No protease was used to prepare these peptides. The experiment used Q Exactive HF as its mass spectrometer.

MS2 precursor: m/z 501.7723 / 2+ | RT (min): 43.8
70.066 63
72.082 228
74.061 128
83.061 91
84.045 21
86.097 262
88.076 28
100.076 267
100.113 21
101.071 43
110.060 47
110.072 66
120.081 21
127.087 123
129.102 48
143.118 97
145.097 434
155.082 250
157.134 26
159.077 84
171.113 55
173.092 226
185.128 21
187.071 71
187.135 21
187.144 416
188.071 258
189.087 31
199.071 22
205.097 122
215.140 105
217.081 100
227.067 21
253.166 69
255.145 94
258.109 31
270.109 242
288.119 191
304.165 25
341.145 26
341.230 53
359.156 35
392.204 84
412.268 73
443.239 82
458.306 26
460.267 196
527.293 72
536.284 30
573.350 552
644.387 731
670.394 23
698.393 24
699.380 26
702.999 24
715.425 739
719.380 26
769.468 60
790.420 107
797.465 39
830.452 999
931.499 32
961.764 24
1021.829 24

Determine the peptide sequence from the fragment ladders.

The uncharged mass of the precursor at m/z 501.7723 (2+) is 1001.530 Da.

Reading the y ions from the C-terminus, with water plus a proton (19.018) as the start:
y1 205.097: +186.079 = W
y2 304.165: +99.068 = V
y3 460.267: +156.102 = R
y4 573.350: +113.083 = L/I
y5 644.387: +71.037 = A
y6 715.425: +71.038 = A
y7 830.452: +115.027 = D
y8 931.499: +101.047 = T
Last y ion to MH+: 71.04 = A

b series, read from the N-terminus, beginning at a proton (1.007):
b2 173.092: +172.085 = a gap that may be A + T (this step gives no order)
b3 288.119: +115.027 = D
b4 359.156: +71.037 = A
b(n) 699.380: +340.224 = a gap that this step does not resolve
From the last b ion to the whole peptide (MH+, less water): 285.15 = a gap that may be E + R, or V + W (this step gives no order)

The spectrum matches ATDAAIRVW, whose calculated mass is 1001.529 Da. Note that the steps do not separate L from I.

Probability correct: 0.99
Fragment annotation: 205.097: y1 | 304.165: y2 | 460.267: y3 | 573.350: y4 | 644.387: y5 | 715.425: y6 | 830.452: y7 | 931.499: y8 | 173.092: b2 | 288.119: b3 | 359.156: b4 | 699.380: b7 | 443.239: y3-17 | 698.393: y6-17 | 155.082: b2-18 | 270.109: b3-18 | 341.145: b4-18 | 145.097: a2 | 157.134: AI-28 internal | 159.077: DA-28 internal | 185.128: AI internal | 187.071: DA internal | 189.087: TD-28 internal | 199.071: TD-18 internal | 217.081: TD internal | 258.109: DAA internal | 341.230: AIR internal | 412.268: AAIR internal | 72.082: Imm-V | 74.061: Imm-T | 86.097: Imm-L/I